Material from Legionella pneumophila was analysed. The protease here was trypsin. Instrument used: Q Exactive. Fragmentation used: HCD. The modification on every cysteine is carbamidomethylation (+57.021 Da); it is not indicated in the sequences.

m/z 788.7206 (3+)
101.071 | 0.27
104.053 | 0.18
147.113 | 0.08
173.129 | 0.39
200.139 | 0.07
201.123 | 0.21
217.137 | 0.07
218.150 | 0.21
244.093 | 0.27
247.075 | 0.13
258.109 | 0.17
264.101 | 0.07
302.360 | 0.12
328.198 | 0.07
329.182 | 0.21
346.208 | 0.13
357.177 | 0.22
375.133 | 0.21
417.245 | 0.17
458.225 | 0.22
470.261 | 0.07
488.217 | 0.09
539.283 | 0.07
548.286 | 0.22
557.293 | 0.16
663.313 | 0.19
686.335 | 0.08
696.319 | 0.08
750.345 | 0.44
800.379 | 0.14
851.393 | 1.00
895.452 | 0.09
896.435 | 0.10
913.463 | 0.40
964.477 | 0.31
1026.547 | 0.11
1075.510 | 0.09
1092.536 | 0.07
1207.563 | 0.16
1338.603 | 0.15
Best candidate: SLQEVENIIMDQLTSDMAQAK (confidence 99%)
PTMs: none; Molecular formula: C98H166N26O37S2; Calculated mass: 2363.1349 Da; Matched intensity: 95%; Bonds covered: 19 of 20; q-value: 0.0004
Assignments:
mz,ion
147.113,y1
218.150,y2
346.208,y3
417.245,y4
548.286,y5
663.313,y6
750.345,y7
851.393,y8
964.477,y9
1092.536,y10
1207.563,y11
1338.603,y12
201.123,b2
329.182,b3
458.225,b4
557.293,b5
686.335,b6
800.379,b7
913.463,b8
1026.547,b9
200.139,y2-H2O
328.198,y3-H2O
1075.510,y10-NH3
539.283,b5-H2O
895.452,b8-H2O
896.435,b8-NH3
173.129,a2
244.093,int. EN
247.075,int. MD
258.109,int. QE
357.177,int. QEV
375.133,int. MDQ
470.261,int. LQEV
488.217,int. IMDQ
101.071,Q immonium
104.053,M immonium